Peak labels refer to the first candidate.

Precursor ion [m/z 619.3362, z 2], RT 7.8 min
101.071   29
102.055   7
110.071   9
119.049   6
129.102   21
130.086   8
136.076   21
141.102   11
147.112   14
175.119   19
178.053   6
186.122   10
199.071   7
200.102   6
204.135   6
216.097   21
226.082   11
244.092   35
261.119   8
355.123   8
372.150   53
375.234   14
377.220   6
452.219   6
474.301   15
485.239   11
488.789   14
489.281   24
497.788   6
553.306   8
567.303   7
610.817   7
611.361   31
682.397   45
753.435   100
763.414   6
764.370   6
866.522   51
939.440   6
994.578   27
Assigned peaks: 175.119 y1 +R | 375.234 y3 +TV | 474.301 y4 +V | 611.361 y5 +H | 682.397 y6 +A | 753.435 y7 +A | 377.220 y7++ | 866.522 y8 +I | 994.578 y9 +Q | 497.788 y9++ | 244.092 b2 +NE | 372.150 b3 +Q | 485.239 b4 +I | 764.370 b7 +AAH | 488.789 y9-H2O++ | 489.281 y9-NH3++ | 553.306 y10-H2O++ | 226.082 b2-H2O | 355.123 b3-NH3 | 216.097 a2 | 610.817 precursor-NH3++ | 101.071 imm. Q | 102.055 imm. E | 110.071 imm. H
Putative peptide: NEQIAAHVTVR
Conf.: 99%
Modified residues: none; Theoretical neutral mass: 1236.6575 Da; Precursor error: +0.3 ppm; Bonds covered: 8 of 10; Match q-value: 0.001; Organism: Dictyostelium discoideum; Measured neutral mass: 1236.658 Da; Stretches of unproven order: N1-E2, T9-V10

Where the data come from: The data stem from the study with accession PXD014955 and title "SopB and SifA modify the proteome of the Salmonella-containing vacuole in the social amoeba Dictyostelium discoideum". Species in the dataset: Dictyostelium discoideum and Salmonella enterica subsp. enterica serovar Typhimurium str. 14028S. Enzymatic digestion was performed using trypsin. For these measurements the instrument was Q Exactive and fragmentation was done by HCD.